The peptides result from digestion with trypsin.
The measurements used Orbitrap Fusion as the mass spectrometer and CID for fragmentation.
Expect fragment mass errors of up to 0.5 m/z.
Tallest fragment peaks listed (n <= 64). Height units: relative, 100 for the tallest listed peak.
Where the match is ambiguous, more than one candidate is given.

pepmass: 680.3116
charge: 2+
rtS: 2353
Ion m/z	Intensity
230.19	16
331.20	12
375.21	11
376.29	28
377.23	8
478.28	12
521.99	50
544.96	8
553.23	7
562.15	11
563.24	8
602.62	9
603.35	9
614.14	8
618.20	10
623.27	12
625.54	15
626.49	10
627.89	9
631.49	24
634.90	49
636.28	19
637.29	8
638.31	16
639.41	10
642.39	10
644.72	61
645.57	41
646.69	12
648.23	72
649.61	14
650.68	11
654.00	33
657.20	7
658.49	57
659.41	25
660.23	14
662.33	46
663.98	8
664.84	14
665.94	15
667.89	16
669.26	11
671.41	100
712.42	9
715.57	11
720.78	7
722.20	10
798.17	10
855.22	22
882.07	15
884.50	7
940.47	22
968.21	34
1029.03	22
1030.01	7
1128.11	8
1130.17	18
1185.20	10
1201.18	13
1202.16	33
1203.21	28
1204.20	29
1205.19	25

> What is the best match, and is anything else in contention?
[TMT6plex]-TFC[Carbamidomethyl]C[Carbamidomethyl]GIC[Carbamidomethyl]GR
Match confidence: 99%

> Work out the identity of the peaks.
m/z 671.41: p-H2O++
m/z 968.21: b6
m/z 855.22: b5
m/z 1029.03: y8
m/z 638.31: b3
m/z 882.07: y7
m/z 478.28: b2
m/z 331.20: b1
m/z 562.15: y5
m/z 1185.20: b8
m/z 798.17: b4
m/z 722.20: y6
m/z 1030.01: y8 13C

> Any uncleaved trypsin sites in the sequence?
Zero missed sites.